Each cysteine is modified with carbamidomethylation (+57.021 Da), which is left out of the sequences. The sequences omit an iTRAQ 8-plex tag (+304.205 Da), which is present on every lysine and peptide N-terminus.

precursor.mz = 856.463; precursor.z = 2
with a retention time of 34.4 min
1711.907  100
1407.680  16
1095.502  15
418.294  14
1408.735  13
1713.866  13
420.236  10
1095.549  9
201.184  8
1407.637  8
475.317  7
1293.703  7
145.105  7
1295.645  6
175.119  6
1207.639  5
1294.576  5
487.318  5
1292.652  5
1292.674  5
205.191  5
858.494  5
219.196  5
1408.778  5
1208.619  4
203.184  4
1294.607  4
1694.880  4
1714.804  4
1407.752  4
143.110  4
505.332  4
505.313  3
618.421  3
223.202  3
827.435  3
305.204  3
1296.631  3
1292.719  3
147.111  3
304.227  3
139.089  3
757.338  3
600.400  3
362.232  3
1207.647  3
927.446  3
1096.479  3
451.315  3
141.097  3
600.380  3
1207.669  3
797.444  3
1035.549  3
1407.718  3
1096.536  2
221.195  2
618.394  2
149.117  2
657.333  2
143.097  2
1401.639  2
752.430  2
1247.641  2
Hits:
1. DGSLTQLNVAFSR	0.55
2. ISSRGGFSGNRGGR	0.05
More than one peptide fits the precursor and some of the fragments.
Observed mass: 1710.911 Da
Marked peaks (top candidate):
mz,ion
175.119,y1
1035.549,y9
1292.674,y12
420.236,b1

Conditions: The sample is from Felis catus. Recorded for this sample: time: 7 days post-infection. Digestion protease: trypsin. The peptides were measured on TripleTOF 5600.